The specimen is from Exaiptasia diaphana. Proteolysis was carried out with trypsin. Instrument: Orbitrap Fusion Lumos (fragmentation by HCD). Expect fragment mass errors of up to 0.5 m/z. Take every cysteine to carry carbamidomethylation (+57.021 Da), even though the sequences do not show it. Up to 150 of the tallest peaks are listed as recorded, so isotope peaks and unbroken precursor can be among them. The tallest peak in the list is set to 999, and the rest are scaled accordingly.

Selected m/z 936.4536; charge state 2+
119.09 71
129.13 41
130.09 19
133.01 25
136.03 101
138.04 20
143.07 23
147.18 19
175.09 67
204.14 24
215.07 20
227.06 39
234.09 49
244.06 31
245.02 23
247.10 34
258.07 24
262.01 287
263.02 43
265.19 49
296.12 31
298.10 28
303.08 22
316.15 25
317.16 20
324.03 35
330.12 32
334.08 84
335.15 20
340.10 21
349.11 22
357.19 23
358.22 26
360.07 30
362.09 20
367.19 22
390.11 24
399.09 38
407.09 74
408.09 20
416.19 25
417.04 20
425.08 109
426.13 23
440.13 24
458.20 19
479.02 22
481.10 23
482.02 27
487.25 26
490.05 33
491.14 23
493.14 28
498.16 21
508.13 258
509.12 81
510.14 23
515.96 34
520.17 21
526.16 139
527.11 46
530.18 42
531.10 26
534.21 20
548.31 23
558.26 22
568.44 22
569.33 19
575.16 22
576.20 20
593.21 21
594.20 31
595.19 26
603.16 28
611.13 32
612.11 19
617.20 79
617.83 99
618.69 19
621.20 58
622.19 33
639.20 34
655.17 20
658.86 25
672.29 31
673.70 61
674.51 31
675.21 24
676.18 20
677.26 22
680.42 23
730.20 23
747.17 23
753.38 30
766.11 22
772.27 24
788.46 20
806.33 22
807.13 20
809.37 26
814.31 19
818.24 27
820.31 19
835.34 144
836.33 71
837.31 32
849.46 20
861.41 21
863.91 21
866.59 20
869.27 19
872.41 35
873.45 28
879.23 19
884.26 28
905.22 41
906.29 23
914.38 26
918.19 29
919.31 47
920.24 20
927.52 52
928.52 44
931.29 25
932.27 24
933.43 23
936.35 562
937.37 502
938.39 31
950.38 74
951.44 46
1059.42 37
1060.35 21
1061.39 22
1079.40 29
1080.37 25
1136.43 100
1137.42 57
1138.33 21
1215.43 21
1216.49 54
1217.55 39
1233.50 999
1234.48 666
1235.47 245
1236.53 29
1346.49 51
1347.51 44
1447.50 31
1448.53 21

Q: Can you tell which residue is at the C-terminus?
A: R, that is, arginine.

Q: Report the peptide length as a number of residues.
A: 16 residues.

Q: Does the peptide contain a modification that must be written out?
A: Negative.

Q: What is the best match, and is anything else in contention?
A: TCYTLPGEDYNAALKR [99%]

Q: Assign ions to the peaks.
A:
- y1, 175.09
- y2, 303.08
- y3, 416.19
- y4, 487.25
- y5, 558.26
- y6, 672.29
- y7, 835.34
- y8, 950.38
- y9, 1079.40
- y10, 1136.43
- y11, 1233.50
- b2, 262.01
- b3, 425.08
- b4, 526.16
- b5, 639.20
- y11-NH3, 1216.49
- b2-H2O, 244.06
- b3-H2O, 407.09
- b4-H2O, 508.13
- b5-H2O, 621.20
- a2, 234.09
- a4, 498.16
- immonium Y, 136.03
- b3-H2O M+1, 408.09
- b3 M+1, 426.13
- b4-H2O M+1, 509.12
- b4 M+1, 527.11
- y7 M+1, 836.33
- y8 M+1, 951.44
- y10 M+1, 1137.42
- y11-NH3 M+1, 1217.55
- y11 M+1, 1234.48